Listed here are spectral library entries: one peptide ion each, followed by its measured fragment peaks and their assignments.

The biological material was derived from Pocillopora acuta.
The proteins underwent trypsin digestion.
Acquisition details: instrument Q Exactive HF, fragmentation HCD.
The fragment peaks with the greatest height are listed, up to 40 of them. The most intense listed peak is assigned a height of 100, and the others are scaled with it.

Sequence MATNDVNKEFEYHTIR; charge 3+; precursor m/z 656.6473
1336.660 [16%] y10
1094.528 [34%] y8
965.480 [42%] y7
918.950 [24%] y15^2+
883.426 [38%] y14^2+
875.417 [15%]
845.431 [72%]
844.928 [48%]
833.392 [18%]
832.900 [20%] y13^2+
827.465 [29%]
821.815 [29%]
818.454 [33%]
818.143 [29%]
803.790 [16%]
795.393 [33%]
794.769 [20%]
794.461 [26%]
792.801 [26%]
775.880 [16%] y12^2+
730.874 [24%]
718.373 [19%] y11^2+
689.376 [27%] y5
678.369 [21%]
674.337 [31%]
668.841 [18%] y10^2+
646.363 [15%]
526.310 [27%] y4
517.272 [25%]
389.250 [23%] y3
331.125 [16%] int. TND
304.134 [29%] b3
277.155 [35%]
249.160 [59%]
229.118 [17%]
203.085 [24%] b2
175.119 [26%] y1
175.090 [43%] a2
147.113 [19%]
136.076 [100%] imm(Y)
Confidence: almost certain

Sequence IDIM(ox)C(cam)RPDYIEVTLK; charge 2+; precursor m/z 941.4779
1735.847 [5%] b14
1671.855 [5%]
1622.760 [9%] b13
1604.749 [5%] b13-H2O
1558.756 [9%] b13-CH4SO
1540.759 [5%] y12
1521.710 [11%] b12
1457.703 [9%] b12-CH4SO
1422.637 [25%] b11
1358.640 [19%] b11-CH4SO
1293.599 [14%] b10
1229.599 [8%] b10-CH4SO
1180.519 [12%] b9
1116.521 [7%] b9-CH4SO
1077.580 [7%] y9
1017.450 [15%] b8
953.451 [10%] b8-CH4SO
932.477 [6%] prec-H2O^2+
909.477 [100%] prec-CH4SO^2+
865.504 [9%] y7
827.420 [20%] y13^2+
805.369 [5%] b6
802.875 [7%] b13-H2O^2+
795.423 [19%] y13-CH4SO^2+
711.824 [21%] b11^2+
679.823 [8%]
655.277 [7%]
647.303 [8%] b10^2+
633.305 [8%]
590.759 [11%] b9^2+
589.358 [7%] y5
460.313 [15%] y4
361.244 [33%] y3
312.155 [7%]
294.145 [5%]
260.197 [23%] y2
229.118 [7%] b2
201.123 [6%] a2
147.113 [26%] y1
130.086 [11%] y1-NH3
Confidence: almost certain

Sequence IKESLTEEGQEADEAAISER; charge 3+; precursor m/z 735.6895
1269.538 [8%]
1244.601 [10%] b11
1115.558 [15%] b10
1090.496 [35%] y10
1072.492 [11%] y10-H2O
996.445 [13%]
987.490 [10%] b9
963.451 [11%]
961.460 [69%] y9
930.479 [16%] b8
890.420 [100%] y8
872.406 [9%] y8-H2O
833.386 [13%]
832.386 [9%]
801.430 [11%] b7
775.392 [50%] y7
757.377 [10%] y7-H2O
715.835 [11%] b13^2+
672.388 [12%] b6
646.352 [77%] y6
600.779 [8%] y11-H2O^2+
575.315 [74%] y5
571.342 [13%] b5
504.276 [48%] y4
502.765 [9%]
458.262 [11%] b4
391.194 [54%] y3
316.113 [12%] int. EEG
315.130 [11%] int. EGQ
304.096 [11%]
298.102 [10%] int. EEG-H2O
245.077 [11%] int. DE
244.165 [11%]
235.144 [14%]
231.098 [8%] int. TE
201.124 [11%] int. SL
187.071 [10%] int. EG
186.087 [16%] int. GQ
175.119 [19%] y1
173.128 [8%] int. SL-CO
Confidence: almost certain

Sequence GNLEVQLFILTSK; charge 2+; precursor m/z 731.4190
1475.776 [12%]
1474.780 [11%]
1177.681 [22%] y10
1048.642 [36%] y9
949.573 [31%] y8
932.522 [50%]
932.016 [31%]
875.973 [56%]
875.472 [43%]
821.515 [24%] y7
819.431 [27%]
818.931 [23%]
762.387 [12%]
708.432 [29%] y6
561.362 [18%] y5
448.277 [30%] y4
422.202 [34%]
414.197 [15%] b4
397.170 [16%] b4-NH3
369.177 [12%]
335.192 [28%] y3
309.119 [85%]
285.156 [35%] b3
281.124 [33%]
276.166 [100%]
257.160 [12%] a3
243.134 [24%]
240.134 [21%]
234.145 [15%] y2
228.134 [13%]
215.138 [12%]
201.123 [15%]
175.119 [20%]
172.072 [77%] b2
155.045 [11%] b2-NH3
147.113 [14%] y1
136.076 [18%]
129.102 [24%] y1-H2O
120.081 [43%] imm(F)
110.072 [48%]
Confidence: almost certain

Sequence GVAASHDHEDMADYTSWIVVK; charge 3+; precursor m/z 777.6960
1336.525 [12%] b13
1182.630 [17%]
1181.644 [20%]
1171.596 [12%]
1110.588 [35%] y9
1088.004 [20%] y19^2+
1058.516 [22%]
1025.481 [12%]
1019.395 [14%]
995.563 [24%] y8
943.488 [30%]
912.395 [44%]
870.410 [18%]
863.319 [17%]
835.380 [18%]
834.889 [30%]
832.494 [40%] y7
826.827 [15%]
792.295 [16%]
760.373 [12%]
731.444 [23%] y6
677.849 [18%]
668.763 [51%] b13^2+
628.342 [23%]
611.248 [13%] b12^2+
590.718 [12%]
575.732 [16%] b11^2+
510.212 [100%] b10^2+
458.333 [14%] y4
444.120 [26%]
432.168 [21%]
400.129 [22%]
345.248 [24%] y3
272.069 [20%]
270.180 [12%]
246.182 [25%] y2
228.134 [31%] b3
201.123 [14%]
175.119 [13%]
173.128 [13%] y3^2+
Confidence: almost certain